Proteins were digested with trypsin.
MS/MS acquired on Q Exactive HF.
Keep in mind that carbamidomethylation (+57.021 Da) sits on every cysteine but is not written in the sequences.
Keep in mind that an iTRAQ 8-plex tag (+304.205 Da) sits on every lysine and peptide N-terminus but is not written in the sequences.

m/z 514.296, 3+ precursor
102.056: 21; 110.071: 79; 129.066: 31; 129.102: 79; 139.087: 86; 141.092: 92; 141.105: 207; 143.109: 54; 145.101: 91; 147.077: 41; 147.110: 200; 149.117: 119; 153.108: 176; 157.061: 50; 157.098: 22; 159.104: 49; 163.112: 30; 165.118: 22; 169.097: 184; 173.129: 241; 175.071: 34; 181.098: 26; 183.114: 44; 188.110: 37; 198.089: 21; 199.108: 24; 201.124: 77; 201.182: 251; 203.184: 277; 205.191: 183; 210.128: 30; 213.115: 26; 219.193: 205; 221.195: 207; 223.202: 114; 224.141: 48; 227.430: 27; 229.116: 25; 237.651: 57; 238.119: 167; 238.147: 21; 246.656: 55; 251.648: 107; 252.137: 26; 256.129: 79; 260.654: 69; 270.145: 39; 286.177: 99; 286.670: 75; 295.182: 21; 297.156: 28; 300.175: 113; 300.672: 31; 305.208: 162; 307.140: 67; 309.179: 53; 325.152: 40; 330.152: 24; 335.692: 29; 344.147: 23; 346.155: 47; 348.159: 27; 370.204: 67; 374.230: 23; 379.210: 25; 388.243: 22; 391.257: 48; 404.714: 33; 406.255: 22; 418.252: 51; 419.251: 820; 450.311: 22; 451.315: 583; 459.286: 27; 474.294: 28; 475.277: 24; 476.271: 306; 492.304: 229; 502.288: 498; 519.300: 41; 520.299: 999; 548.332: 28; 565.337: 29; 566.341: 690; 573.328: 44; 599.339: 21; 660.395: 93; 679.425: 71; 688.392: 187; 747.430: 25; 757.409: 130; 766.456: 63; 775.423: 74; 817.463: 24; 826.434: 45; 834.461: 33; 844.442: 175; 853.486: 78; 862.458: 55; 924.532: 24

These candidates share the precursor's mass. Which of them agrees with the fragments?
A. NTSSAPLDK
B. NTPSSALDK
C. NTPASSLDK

The answer is C, NTPASSLDK. Matched fragment ions of the b and y series: 6 for A, 7 for B and 11 for C.

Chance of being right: 99%
Fragment ions: y1 (451.315) | y2 (566.341) | y3 (679.425) | y4 (766.456) | y5 (853.486) | y6 (924.532) | b1 (419.251) | b2 (520.299) | b4 (688.392) | b5 (775.423) | b6 (862.458) | y2-H2O (548.332) | b2-H2O (502.288) | b3-H2O (599.339) | b5-H2O (757.409) | b6-H2O (844.442) | a1 (391.257) | a2 (492.304) | a4 (660.395) | a5 (747.430) | a6 (834.461) | internal-SS-CO (147.077) | internal-SS-H2O (157.061) | internal-PA (169.097) | internal-SL-CO (173.129) | internal-SS (175.071) | internal-TP-H2O (181.098) | internal-TP (199.108) | internal-SL (201.124) | internal-LD (229.116) | internal-PAS-H2O (238.119) | internal-PAS (256.129) | internal-TPA (270.145)